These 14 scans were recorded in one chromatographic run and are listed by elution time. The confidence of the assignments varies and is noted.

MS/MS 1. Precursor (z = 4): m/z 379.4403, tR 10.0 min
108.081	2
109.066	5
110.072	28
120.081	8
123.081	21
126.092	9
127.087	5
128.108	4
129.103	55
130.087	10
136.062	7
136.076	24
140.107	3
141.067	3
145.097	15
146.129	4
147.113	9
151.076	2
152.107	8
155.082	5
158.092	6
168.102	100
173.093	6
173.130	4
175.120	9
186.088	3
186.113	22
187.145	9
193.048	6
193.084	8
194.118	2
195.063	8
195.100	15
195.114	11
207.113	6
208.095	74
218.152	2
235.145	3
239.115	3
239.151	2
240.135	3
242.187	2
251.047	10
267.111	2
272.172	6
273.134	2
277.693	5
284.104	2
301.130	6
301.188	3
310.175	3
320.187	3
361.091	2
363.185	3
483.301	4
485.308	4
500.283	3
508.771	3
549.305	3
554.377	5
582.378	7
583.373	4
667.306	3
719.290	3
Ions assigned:
mz,ion
147.11,y1 +K
218.15,y2 +A
549.31,y5 +ALM[Oxidation]
129.10,y1-H2O
130.09,y1-NH3
301.19,y3-CH4SO
485.31,y5-CH4SO
173.13,a2
110.07,H immonium
136.08,Y immonium
Possible sequences:
1. VTAYHEAGHALM[Oxidation]AK: 60%
2. something else: 40%

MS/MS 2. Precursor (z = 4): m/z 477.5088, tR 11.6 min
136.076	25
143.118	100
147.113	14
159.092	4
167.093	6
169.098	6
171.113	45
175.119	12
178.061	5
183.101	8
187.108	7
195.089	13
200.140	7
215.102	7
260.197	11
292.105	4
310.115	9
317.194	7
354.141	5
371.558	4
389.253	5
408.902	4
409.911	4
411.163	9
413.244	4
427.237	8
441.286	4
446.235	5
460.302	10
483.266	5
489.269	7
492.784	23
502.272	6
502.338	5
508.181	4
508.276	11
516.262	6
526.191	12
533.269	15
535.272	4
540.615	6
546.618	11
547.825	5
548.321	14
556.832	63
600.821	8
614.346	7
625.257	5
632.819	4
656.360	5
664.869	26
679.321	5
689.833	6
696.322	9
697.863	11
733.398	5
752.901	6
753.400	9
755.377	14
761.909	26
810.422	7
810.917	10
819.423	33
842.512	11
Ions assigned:
mz,ion
147.11,y1 +K
260.20,y2 +L
842.51,y7
556.83,y9++ +NR
371.56,y9+++
614.35,y10++ +D
664.87,y11++ +T
733.40,y12++ +H
489.27,y12+++
761.91,y13++ +G
508.28,y13+++
819.42,y14++ +D
546.62,y14+++
171.11,b2 +VA
413.24,y7-NH3++
547.83,y9-H2O++
548.32,y9-NH3++
656.36,y11-NH3++
752.90,y13-H2O++
753.40,y13-NH3++
810.42,y14-H2O++
810.92,y14-NH3++
143.12,a2
167.09,int GH-CO
187.11,int VD-CO
195.09,int GH
215.10,int VD
310.12,int DGH
354.14,int HTD
411.16,int DGHT
Possible sequences:
1. VAVDGHTDNRPIRSELK: 99%
Modified residues: none | Explained intensity: 65%

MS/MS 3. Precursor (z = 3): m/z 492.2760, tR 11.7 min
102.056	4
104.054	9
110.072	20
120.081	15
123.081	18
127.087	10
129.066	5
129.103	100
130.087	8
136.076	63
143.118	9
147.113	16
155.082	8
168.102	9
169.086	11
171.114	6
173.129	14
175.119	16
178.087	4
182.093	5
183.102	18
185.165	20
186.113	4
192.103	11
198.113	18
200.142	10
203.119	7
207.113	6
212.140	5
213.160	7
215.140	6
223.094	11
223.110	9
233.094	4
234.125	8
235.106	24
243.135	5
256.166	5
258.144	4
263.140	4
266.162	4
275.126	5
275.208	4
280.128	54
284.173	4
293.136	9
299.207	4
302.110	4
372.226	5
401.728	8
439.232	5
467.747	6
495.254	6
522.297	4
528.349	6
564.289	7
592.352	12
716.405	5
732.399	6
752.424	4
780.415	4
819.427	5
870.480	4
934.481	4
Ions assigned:
mz,ion
147.11,y1 +K
275.21,y2 +K
592.35,y5 +GLM[Oxidation]
780.42,y7 +GM
439.23,y8++ +P
934.48,y9 +G
467.75,y9++
200.14,b2 +AK
299.21,b3 +V
752.42,b8
129.10,y1-H2O
130.09,y1-NH3
528.35,y5-CH4SO
102.06,E immonium
104.05,M immonium
Possible sequences:
1. AKVLEGPGMGLM[Oxidation]KK: 85%
2. something else: 15%
Modified residues: oxidation on M12 | Explained intensity: 27%

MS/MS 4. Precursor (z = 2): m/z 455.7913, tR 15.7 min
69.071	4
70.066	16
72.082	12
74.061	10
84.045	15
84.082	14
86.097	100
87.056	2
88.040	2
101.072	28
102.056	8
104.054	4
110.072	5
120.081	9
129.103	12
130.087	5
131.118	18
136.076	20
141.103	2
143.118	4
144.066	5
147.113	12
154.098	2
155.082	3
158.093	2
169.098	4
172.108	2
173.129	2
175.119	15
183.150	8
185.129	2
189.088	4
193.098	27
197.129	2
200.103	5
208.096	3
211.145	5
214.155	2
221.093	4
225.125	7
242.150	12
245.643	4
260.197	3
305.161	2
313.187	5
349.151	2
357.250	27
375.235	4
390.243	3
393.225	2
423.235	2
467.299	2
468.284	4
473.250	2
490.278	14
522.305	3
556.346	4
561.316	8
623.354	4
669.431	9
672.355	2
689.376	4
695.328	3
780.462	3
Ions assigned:
mz,ion
147.11,y1 +K
260.20,y2 +I
357.25,y3 +P
556.35,y5 +AQ
669.43,y6 +L
242.15,b2 +IQ
129.10,y1-H2O
130.09,y1-NH3
467.30,y4-H2O
468.28,y4-NH3
780.46,y7-NH3
225.13,b2-NH3
214.16,a2
313.19,int QLA
70.07,P immonium
84.05,Q-NH3 immonium
84.08,K-NH3 immonium
86.10,L/I immonium
101.07,Q immonium
Possible sequences:
1. IQLAQPIK: 99%
Modified residues: none | Explained intensity: 52%

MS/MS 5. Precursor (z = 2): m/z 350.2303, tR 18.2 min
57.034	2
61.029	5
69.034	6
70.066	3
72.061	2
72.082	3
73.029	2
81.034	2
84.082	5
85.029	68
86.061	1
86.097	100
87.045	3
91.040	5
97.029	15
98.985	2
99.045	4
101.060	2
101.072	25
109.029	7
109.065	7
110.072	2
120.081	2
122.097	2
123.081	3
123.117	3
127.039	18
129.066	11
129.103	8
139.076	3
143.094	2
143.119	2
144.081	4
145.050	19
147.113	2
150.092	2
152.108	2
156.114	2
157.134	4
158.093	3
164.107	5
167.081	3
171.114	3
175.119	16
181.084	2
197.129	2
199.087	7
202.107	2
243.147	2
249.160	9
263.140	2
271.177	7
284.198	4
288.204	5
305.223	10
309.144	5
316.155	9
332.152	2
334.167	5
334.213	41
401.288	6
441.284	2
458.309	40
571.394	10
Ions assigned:
mz,ion
175.12,y1 +R
288.20,y2 +L
401.29,y3 +L
458.31,y4 +G
571.39,y5 +L
129.07,b2 +GA
158.09,y1-NH3
271.18,y2-NH3
441.28,y4-NH3
101.07,a2
284.20,int LGL
86.10,L/I immonium
Possible sequences:
1. GALGLLR: 99%
Modified residues: none | Explained intensity: 40%

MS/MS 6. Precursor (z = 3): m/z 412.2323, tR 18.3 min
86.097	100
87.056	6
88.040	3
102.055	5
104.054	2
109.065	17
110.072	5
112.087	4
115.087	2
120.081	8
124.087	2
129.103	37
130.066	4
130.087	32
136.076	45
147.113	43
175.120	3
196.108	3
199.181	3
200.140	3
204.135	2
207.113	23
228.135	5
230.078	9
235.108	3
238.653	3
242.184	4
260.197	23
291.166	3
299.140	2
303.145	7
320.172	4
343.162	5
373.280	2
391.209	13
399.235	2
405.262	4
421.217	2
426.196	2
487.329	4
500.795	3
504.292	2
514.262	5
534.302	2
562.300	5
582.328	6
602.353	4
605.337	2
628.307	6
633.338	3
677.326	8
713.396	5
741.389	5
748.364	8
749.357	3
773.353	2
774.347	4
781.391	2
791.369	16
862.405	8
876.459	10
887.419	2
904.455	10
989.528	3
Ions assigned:
mz,ion
147.11,y1 +K
260.20,y2 +I
373.28,y3 +I
487.33,y4 +N
602.35,y5 +D
500.80,y8++ +RLE
582.33,y9++ +Y
235.11,b2 +AY
391.21,b3 +R
196.11,b3++
504.29,b4 +L
633.34,b5 +E
748.36,b6 +D
862.41,b7 +N
129.10,y1-H2O
130.09,y1-NH3
207.11,a2
605.34,a5
200.14,int NI-CO
228.14,int NI
230.08,int DN
320.17,int YR
343.16,int DNI
399.24,int RLE
514.26,int RLED
562.30,int YRLE
86.10,L/I immonium
87.06,N immonium
88.04,D immonium
102.06,E immonium
112.09,R-NH3 immonium
136.08,Y immonium
Possible sequences:
1. AYRLEDNIIK: 99%
Modified residues: none | Explained intensity: 73%

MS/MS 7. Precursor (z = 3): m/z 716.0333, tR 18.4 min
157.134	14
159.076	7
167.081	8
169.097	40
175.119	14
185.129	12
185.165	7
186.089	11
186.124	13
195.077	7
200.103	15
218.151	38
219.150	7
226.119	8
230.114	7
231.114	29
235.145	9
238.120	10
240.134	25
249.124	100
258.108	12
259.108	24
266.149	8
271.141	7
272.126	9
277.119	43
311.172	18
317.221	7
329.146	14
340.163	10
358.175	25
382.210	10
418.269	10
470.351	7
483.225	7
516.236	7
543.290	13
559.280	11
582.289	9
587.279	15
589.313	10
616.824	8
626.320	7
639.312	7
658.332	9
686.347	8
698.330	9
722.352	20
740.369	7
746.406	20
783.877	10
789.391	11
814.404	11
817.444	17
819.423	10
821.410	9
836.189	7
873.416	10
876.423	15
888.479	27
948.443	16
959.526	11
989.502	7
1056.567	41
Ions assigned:
mz,ion
218.15,y2 +KA
317.22,y3 +V
418.27,y4 +T
746.41,y7 +AQE
817.44,y8 +A
888.48,y9 +A
959.53,y10 +A
1056.57,y11 +P
277.12,b2 +EF
658.33,y6-NH3
259.11,b2-H2O
358.18,b3-H2O
873.42,b9-H2O
249.12,a2
159.08,int SA
169.10,int PA
186.12,int GK
200.10,int AQ
226.12,int QP
230.11,int SAA
240.13,int PAA
258.11,int QE
271.14,int AAQ
272.13,int VGD
311.17,int PAAA
329.15,int AQE
382.21,int PAAAA
Possible sequences:
1. EFVGDGKSAAQPAAAAQETVKA: 90%
Modified residues: none | Explained intensity: 59%

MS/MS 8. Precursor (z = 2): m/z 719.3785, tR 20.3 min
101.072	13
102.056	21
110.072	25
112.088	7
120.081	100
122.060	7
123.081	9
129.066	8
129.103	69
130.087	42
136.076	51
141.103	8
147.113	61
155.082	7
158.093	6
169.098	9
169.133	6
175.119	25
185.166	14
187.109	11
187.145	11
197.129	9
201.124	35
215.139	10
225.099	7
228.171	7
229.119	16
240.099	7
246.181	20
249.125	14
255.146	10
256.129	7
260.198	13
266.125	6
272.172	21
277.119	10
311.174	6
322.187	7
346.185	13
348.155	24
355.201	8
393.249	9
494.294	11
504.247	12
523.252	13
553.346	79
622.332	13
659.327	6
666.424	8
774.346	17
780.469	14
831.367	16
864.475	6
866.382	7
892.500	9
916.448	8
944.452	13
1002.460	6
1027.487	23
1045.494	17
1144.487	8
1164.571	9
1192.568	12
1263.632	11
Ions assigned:
mz,ion
147.11,y1 +K
246.18,y2 +V
393.25,y3 +F
494.29,y4 +T
659.33,b6
774.35,b7 +D
831.37,b8 +G
944.45,b9 +L
1045.49,b10 +T
523.25,b10++
1192.57,b11 +F
129.10,y1-H2O
130.09,y1-NH3
228.17,y2-H2O
1263.63,y12-H2O
1027.49,b10-H2O
1164.57,a11
101.07,Q immonium
112.09,R-NH3 immonium
120.08,F immonium
136.08,Y immonium
Possible sequences:
1. RGQGPYDGLTFVK: 99%
Modified residues: none | Explained intensity: 48%

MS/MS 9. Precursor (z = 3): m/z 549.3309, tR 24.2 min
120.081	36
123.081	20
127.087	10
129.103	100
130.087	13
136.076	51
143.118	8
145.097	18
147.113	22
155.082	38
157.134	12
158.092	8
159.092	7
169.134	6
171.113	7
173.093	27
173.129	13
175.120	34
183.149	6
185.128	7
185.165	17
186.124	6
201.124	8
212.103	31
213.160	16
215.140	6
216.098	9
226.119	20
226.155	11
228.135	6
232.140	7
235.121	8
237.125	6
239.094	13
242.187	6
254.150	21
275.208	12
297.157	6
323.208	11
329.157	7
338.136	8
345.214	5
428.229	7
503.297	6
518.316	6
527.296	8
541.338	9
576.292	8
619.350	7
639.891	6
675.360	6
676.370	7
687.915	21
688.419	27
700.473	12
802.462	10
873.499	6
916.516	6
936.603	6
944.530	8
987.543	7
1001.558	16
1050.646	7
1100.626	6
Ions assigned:
mz,ion
147.11,y1 +K
275.21,y2 +K
700.47,y6
936.60,y8 +HV
1050.65,y9 +N
687.92,y12++ +PNI
173.09,b2 +AT
129.10,y1-H2O
130.09,y1-NH3
155.08,b2-H2O
254.15,b3-H2O
145.10,a2
576.29,int PNINH
675.36,int PNINHV
688.42,y12++ isotope
Possible sequences:
1. ATVPNINHVLQALKK: 99%
Modified residues: none | Explained intensity: 38%

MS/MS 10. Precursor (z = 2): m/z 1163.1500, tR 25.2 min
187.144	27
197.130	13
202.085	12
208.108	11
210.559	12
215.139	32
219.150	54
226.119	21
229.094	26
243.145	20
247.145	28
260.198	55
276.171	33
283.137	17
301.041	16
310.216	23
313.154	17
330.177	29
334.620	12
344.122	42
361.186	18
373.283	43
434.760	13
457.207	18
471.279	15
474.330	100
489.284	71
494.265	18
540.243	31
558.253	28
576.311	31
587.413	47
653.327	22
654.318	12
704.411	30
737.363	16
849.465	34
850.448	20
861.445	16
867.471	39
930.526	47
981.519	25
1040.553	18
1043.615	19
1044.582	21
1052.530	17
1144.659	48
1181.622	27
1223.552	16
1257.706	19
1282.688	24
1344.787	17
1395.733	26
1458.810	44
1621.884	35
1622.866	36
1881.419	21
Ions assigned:
mz,ion
260.20,y2 +LK
373.28,y3 +L
474.33,y4 +T
587.41,y5 +I
930.53,y8 +NND
1043.62,y9 +I
1144.66,y10 +T
1344.79,y12 +SL
1458.81,y13 +N
1621.88,y14 +Y
247.15,b2 +VF
489.28,b4 +KN
576.31,b5 +S
704.41,b6 +K
867.47,b7 +Y
981.52,b8 +N
1181.62,b10 +SL
1282.69,b11 +T
471.28,b4-H2O
849.47,b7-H2O
850.45,b7-NH3
219.15,a2
187.14,int LT-CO
197.13,int LT-H2O
202.09,int NS
215.14,int LT
229.09,int NN
243.15,int KN
276.17,int FK
330.18,int KNS
344.12,int NND
457.21,int INND
Possible sequences:
1. VFKNSKYNSLTINNDITLLK: 99%
Modified residues: none | Explained intensity: 70%

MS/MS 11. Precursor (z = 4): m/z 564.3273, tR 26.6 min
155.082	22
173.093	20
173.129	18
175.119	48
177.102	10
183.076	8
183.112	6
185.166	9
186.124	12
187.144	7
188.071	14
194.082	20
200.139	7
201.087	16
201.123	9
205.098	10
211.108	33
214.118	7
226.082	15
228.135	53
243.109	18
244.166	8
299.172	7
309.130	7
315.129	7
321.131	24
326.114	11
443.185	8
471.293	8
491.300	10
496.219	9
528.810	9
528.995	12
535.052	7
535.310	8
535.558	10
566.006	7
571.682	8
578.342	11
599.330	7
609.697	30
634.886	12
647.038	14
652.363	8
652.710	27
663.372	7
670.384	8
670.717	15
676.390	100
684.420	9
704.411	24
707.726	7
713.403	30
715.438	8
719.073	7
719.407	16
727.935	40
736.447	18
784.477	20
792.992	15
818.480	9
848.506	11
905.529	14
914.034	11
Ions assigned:
mz,ion
175.12,y1 +R
704.41,y6
736.45,y13++
491.30,y13+++
792.99,y14++ +L
529.00,y14+++
571.68,y15+++ +Q
914.03,y16++ +N
609.70,y16+++
652.71,y17+++ +E
676.39,y18+++ +A
719.07,y19+++ +Q
228.14,b2 +VQ
299.17,b3 +A
186.12,y3-H2O++
528.81,y9-NH3++
578.34,y10-NH3++
634.89,y11-NH3++
684.42,y12-NH3++
727.94,y13-NH3++
784.48,y14-NH3++
848.51,y15-NH3++
905.53,y16-NH3++
211.11,b2-NH3
200.14,a2
173.09,int AE-CO
173.13,int LS-CO
183.08,int AE-H2O
183.11,int LS-H2O
201.09,int AE
201.12,int LS
243.11,int NQ
315.13,int AEN
719.41,y19+++ isotope
Possible sequences:
1. VQAENQLSVLVGRRPFAITR: 90%
Modified residues: none | Explained intensity: 67%

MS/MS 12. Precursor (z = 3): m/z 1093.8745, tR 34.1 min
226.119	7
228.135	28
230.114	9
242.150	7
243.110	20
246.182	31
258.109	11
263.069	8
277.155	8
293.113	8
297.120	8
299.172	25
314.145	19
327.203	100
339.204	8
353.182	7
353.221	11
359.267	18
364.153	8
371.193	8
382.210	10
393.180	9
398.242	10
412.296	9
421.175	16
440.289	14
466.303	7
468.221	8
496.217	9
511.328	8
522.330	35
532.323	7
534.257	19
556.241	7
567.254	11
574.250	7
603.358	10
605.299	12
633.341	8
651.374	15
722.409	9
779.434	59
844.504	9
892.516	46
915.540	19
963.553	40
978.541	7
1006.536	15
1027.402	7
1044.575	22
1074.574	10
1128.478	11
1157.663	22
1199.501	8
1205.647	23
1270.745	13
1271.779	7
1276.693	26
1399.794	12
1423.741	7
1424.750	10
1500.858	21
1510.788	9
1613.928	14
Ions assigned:
mz,ion
246.18,y2 +VK
359.27,y3 +I
522.33,y4 +Y
651.37,y5 +E
722.41,y6 +A
779.43,y7 +G
892.52,y8 +L
963.55,y9 +A
1205.65,y11 +NQ
1276.69,y12 +A
1510.79,y14 +SF
327.20,b3 +LVN
440.29,b4 +L
511.33,b5 +A
1006.54,b10
412.30,a4
978.54,a10
228.14,int NL
242.15,int ALG
243.11,int NQ
258.11,int AEG
263.07,int M[Oxidation]D
277.16,int YI
293.11,int EY
299.17,int NLA
314.15,int ANQ
364.15,int AEY
371.19,int PSSV
398.24,int VNLA
421.18,int SSVM[Oxidation]
Possible sequences:
1. LVNLATAEGHPSSVM[Oxidation]DMSFANQALGAEYIVK: 55%
2. LVNLATAEGHPSSVMDM[Oxidation]SFANQALGAEYIVK: 40%

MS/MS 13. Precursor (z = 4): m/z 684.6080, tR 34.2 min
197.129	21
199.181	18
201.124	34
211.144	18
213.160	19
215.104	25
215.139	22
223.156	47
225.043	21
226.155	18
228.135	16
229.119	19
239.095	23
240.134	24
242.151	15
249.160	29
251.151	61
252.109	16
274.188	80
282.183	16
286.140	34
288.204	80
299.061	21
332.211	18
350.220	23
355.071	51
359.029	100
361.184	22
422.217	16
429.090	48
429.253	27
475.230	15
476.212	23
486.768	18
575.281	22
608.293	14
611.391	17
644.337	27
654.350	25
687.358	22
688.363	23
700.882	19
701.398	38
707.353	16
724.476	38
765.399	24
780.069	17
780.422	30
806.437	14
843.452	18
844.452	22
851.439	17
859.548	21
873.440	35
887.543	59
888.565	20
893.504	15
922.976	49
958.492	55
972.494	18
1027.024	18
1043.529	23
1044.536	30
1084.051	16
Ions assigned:
mz,ion
274.19,y2 +VR
701.40,y6
429.25,y7++ +R
486.77,y8++ +D
644.34,y11++ +SVE
700.88,y12++ +L
765.40,y13++ +E
873.44,y15++ +TD
922.98,y16++ +V
958.49,y17++ +A
1027.02,y18++ +H
1084.05,y19++ +N
286.14,int VDA
422.22,int AVNH
Possible sequences:
1. ALVDAVNHAVTDELSVEDRLNAEVR: 99%
Modified residues: none | Explained intensity: 25%

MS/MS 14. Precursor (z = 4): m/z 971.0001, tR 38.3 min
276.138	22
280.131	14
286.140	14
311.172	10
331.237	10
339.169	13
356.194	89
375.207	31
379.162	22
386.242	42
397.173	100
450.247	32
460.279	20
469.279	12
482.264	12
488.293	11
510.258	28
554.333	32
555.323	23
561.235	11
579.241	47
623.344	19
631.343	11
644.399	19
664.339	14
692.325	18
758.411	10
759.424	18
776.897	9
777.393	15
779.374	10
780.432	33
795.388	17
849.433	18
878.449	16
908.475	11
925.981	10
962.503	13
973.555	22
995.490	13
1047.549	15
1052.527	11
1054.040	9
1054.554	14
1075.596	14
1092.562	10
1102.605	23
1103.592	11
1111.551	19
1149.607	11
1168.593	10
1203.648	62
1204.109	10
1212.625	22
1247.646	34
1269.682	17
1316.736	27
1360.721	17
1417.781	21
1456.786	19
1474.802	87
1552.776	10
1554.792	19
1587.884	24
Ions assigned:
mz,ion
386.24,y4
554.33,y6 +PA
780.43,y8 +PE
1111.55,y11 +PSM[Oxidation]
1552.78,y15
776.90,y15++
1054.04,y20++
280.13,b3 +[Gln->pyro-Glu]-QAP
579.24,b6 +PSD
692.33,b7 +L
1047.55,y11-CH4SO
561.24,b6-H2O
664.34,a7
777.39,y15++ isotope
Possible sequences:
1. [Gln->pyro-Glu]-QAPPSDLLGDLSGLQADLPKDLTPKDTPSM[Oxidation]PEPAPAAK: 60%
2. something else: 40%

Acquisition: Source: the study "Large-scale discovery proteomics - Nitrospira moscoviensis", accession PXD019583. This sample is of Nitrospira moscoviensis origin. The sample: strain: M-1; genome: NZ_CP011801.1; material: cells; medium: NOB mineral salts medium with nitrite; setting: membrane bioreactor, steady state; extract: membrane protein fraction (DDM solubilised). Proteins were cut into peptides with trypsin. Tandem mass spectra were obtained on Q Exactive.